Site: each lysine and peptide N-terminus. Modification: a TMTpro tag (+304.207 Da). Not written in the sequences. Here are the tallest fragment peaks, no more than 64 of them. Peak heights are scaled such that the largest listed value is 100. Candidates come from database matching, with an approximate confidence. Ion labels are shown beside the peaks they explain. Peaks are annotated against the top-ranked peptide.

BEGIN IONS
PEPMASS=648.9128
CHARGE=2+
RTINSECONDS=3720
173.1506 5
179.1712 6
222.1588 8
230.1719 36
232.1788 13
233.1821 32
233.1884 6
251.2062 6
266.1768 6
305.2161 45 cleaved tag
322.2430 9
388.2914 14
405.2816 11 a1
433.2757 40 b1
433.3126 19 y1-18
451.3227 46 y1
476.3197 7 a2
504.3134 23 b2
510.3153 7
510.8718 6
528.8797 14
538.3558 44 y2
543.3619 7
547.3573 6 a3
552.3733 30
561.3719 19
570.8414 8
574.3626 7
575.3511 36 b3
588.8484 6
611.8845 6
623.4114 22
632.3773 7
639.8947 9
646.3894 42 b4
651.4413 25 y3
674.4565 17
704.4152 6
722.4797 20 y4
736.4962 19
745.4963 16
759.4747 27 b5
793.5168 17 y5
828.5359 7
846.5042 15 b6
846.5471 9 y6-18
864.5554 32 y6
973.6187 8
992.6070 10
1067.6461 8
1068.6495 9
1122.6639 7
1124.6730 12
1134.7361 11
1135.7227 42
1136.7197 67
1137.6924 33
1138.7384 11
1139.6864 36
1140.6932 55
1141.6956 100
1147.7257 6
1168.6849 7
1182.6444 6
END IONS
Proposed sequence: QAAALSK - 0.99
Modified residues: only the fixed ones
Calculated monoisotopic mass: 1295.8058 Da
Precursor mass error: +4.0 ppm
Bonds covered: 6 of 6
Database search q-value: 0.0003
Residues the ladder does not order: none

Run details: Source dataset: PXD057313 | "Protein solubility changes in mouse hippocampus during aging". The material is from Mus musculus. Experimental condition: run type: fraction series; material: hippocampus; fraction: 1. The protein sample was treated with trypsin for digestion. Tandem mass spectra were obtained on Orbitrap Exploris 480 by means of HCD fragmentation.